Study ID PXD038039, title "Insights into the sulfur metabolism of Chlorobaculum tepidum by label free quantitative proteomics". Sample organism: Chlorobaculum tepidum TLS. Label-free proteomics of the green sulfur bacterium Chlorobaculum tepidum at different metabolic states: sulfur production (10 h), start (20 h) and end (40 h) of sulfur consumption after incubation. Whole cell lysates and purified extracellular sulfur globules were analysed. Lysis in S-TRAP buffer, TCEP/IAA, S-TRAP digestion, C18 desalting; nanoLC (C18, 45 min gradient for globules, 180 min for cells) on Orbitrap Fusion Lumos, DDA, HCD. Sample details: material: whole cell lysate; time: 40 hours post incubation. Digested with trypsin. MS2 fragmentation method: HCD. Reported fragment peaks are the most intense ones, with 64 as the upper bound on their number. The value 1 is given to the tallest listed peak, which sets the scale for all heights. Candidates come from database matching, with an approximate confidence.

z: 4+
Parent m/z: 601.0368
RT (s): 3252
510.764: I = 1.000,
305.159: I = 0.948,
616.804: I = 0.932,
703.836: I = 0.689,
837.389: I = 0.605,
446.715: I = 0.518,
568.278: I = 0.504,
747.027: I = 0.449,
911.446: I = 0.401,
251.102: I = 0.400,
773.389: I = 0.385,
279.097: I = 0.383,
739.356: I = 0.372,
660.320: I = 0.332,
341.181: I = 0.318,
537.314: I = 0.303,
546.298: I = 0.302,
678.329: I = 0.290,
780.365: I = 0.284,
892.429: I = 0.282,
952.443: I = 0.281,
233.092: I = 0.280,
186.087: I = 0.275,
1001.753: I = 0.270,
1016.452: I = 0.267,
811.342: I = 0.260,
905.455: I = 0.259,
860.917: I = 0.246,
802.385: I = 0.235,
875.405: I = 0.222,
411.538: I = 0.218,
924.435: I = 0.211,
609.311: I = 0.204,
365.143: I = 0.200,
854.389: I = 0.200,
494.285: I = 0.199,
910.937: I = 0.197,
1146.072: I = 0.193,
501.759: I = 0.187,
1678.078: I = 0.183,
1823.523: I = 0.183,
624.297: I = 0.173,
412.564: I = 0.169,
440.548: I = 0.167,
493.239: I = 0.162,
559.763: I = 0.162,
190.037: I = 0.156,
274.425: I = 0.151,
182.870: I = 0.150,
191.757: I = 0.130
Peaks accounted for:
494.285,y3+ +RYR
609.311,y4+ +D
305.159,y4++
892.429,y7+ +PAD
446.715,y7++
510.764,y8++ +K
568.278,y9++ +D
616.804,y10++ +P
411.538,y10+++
660.320,y11++ +S
440.548,y11+++
703.836,y12++ +S
739.356,y13++ +A
493.239,y13+++
910.937,y16++ +TEL
279.097,b2+ +YD
811.342,b7+
924.435,b8+ +L
875.405,y7-NH3+
501.759,y8-H2O++
559.763,y9-NH3++
251.102,a2+
341.181,int PDK
624.297,int PDKPAD
911.446,y16++ M+1
Sequence: YDSSKTELASSPDKPADDRYR
P(correct): 0.99
Modifications: none
Formula: C101H157N29O39
Monoisotopic mass: 2400.1193 Da
Error: -0.5 ppm
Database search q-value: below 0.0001
From protein: Porin domain-containing protein (CT0893, Q8KE01)
Residues: 57-77